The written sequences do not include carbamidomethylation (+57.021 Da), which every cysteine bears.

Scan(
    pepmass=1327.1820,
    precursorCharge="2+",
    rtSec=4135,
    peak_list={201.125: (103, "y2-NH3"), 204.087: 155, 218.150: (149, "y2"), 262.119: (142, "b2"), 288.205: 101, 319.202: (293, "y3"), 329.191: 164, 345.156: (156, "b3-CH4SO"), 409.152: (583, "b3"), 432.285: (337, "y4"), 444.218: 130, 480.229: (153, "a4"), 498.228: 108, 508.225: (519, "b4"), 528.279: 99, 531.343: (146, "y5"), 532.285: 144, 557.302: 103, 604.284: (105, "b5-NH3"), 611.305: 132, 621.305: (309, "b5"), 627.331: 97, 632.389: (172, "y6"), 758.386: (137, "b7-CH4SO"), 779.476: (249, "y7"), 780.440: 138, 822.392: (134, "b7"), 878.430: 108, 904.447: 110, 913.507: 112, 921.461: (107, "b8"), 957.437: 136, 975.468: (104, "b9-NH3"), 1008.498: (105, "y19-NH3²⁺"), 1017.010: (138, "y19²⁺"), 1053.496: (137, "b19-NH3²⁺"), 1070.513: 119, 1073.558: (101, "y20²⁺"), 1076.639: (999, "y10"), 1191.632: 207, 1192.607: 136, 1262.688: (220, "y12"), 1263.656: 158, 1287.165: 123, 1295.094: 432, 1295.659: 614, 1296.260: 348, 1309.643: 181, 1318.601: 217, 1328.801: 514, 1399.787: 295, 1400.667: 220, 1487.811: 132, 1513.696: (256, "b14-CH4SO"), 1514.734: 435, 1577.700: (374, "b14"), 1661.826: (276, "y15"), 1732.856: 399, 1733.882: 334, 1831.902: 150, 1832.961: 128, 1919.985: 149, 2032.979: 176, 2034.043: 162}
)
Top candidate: NFM[Oxidation]VINSVAFDHADPSIFTVLTAK (prob. 99%)
Modified residues: oxidation on M3
Formula: C121H185N29O36S
Matched intensity: 47%
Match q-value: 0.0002
Source protein: Homogentisate 1,2-dioxygenase (HGD, Q93099)
Protein positions: 281-304
Taxon: Homo sapiens
Measured neutral mass: 2652.349 Da
Order not fixed by the main ion series: N1-F2, N6-S7, F10-H12, A13-D14, P15-I17, A23-K24

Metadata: In terms of species, the sample is from Homo sapiens. Enzyme used for proteolysis: trypsin. Tandem mass spectra were obtained on Q Exactive HF by means of HCD fragmentation.